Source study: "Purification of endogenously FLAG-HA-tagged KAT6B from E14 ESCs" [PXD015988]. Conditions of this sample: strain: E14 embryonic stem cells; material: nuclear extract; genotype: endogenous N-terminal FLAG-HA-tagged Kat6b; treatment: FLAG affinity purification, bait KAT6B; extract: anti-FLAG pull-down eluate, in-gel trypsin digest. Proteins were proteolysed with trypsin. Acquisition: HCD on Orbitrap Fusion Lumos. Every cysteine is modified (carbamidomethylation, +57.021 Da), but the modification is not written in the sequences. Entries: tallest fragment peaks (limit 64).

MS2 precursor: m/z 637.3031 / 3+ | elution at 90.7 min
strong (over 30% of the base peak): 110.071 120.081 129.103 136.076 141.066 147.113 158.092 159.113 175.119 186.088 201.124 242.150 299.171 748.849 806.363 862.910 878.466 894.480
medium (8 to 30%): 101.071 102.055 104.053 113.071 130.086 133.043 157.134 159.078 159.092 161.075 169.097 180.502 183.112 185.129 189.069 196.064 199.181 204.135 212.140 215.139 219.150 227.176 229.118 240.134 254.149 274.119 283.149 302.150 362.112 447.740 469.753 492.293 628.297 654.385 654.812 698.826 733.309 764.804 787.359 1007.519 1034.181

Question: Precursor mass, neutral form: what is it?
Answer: A neutral mass of 1908.887 Da follows from (m/z − 1.00728) × 3.

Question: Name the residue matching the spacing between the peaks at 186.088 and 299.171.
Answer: The difference is 113.083, which corresponds to leucine or isoleucine (L/I), residue mass 113.084.

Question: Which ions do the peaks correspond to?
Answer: 102.055 imm E, 120.081 imm F, 157.134 int AI-CO, 158.092 a2, 159.092 imm W, 175.119 y1, 185.129 int AI, 186.088 b2, 201.124 int ID-CO, 229.118 int ID, 299.171 b3, 492.293 y4, 654.812 y10 2+, 748.849 y12 2+, 806.363 y13 2+, 862.910 y14 2+, 878.466 y7, 1007.519 y8

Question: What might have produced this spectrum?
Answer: NAIDTSDWEEKELGFR
How sure: 99%

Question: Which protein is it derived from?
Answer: Adrenocortical dysplasia protein (Acd, Q5EE38), residues 72 to 87.

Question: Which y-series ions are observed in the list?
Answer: y1, y4, y7, y8, y10, y12, y13 and y14.